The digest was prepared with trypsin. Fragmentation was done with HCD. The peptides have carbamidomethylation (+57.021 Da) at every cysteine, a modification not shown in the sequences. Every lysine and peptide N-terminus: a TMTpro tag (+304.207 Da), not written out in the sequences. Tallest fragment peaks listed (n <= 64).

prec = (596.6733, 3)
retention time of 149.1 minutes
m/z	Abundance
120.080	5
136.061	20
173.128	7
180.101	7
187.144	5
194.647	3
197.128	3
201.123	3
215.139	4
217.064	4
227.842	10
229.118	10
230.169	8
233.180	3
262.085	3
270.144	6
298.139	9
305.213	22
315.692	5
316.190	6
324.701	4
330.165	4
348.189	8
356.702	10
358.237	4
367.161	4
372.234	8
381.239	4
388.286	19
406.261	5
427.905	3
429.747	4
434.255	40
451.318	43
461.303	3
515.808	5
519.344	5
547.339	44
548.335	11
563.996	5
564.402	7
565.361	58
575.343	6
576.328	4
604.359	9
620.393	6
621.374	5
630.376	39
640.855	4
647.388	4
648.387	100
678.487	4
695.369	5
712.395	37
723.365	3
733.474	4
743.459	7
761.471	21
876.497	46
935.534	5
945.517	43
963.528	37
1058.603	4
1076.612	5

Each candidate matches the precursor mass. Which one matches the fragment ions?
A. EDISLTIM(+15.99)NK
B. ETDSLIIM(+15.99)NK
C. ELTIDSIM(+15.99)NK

C = ELTIDSIM(+15.99)NK. Match counts for b and y ions: 7 for A, 7 for B and 11 for C.

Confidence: 99%
Assigned peaks: 173.13: int(SI-28), 187.14: int(LT-28), 197.13: int(LT-18), 201.12: int(SI), 215.14: int(LT), 229.12: int(ID), 262.09: int(M(+15.99)N), 305.21: intact tag, 324.70: y3-64^2+, 330.17: int(TID), 348.19: y3-17^2+, 356.70: y3^2+, 406.26: a1, 434.26: b1, 451.32: y1, 519.34: a2, 547.34: b2, 548.34: y2-17, 565.36: y2, 575.34: prec-64^3+, 620.39: a3, 630.38: b3-18, 648.39: b3, 695.37: y3-17, 712.40: y3, 733.47: a4, 743.46: b4-18, 761.47: b4, 876.50: b5, 935.53: a6, 945.52: b6-18, 963.53: b6, 1058.60: b7-18, 1076.61: b7